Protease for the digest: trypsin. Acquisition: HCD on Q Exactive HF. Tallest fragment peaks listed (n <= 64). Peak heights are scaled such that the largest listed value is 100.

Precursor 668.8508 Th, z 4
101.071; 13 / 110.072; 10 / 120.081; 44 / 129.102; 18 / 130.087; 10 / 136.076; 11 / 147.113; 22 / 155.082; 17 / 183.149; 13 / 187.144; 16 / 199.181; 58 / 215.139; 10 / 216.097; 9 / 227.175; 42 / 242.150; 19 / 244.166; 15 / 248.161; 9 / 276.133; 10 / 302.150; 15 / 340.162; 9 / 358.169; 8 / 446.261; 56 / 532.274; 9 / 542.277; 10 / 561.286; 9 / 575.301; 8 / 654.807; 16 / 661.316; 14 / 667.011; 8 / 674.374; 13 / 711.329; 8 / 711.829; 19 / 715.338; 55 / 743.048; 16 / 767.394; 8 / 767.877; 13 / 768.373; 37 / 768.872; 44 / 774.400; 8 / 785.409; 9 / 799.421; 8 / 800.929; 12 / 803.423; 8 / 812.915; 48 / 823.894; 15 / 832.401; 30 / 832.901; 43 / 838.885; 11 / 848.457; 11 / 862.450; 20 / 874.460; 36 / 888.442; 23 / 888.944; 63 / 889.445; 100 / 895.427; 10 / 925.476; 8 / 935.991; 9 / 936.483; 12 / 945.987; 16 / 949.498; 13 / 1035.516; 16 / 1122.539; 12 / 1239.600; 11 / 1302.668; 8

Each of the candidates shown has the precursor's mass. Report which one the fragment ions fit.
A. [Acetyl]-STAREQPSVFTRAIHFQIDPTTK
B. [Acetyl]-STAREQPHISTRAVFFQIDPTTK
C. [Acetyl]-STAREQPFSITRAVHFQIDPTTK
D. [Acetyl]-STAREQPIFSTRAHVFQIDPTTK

D fits best. Number of matched b and y ions: 14 for A, 14 for B, 14 for C and 19 for D.

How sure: confident
Identified fragments: 147.11 y1 +K, 248.16 y2 +T, 446.26 y4 +PT, 561.29 y5 +D, 674.37 y6 +I, 949.50 y8 +FQ, 800.93 y14²⁺, 874.46 y15²⁺ +F, 848.46 y22³⁺, 715.34 b6, 358.17 b6²⁺, 925.48 b8 +PI, 812.92 b14²⁺, 542.28 b14³⁺, 862.45 b15²⁺ +V, 575.30 b15³⁺, 935.99 b16²⁺ +F, 667.01 b17³⁺ +Q, 743.05 b19³⁺ +ID, 129.10 y1-H2O, 130.09 y1-NH3, 785.41 y7-NH3, 101.07 immonium Q, 110.07 immonium H, 120.08 immonium F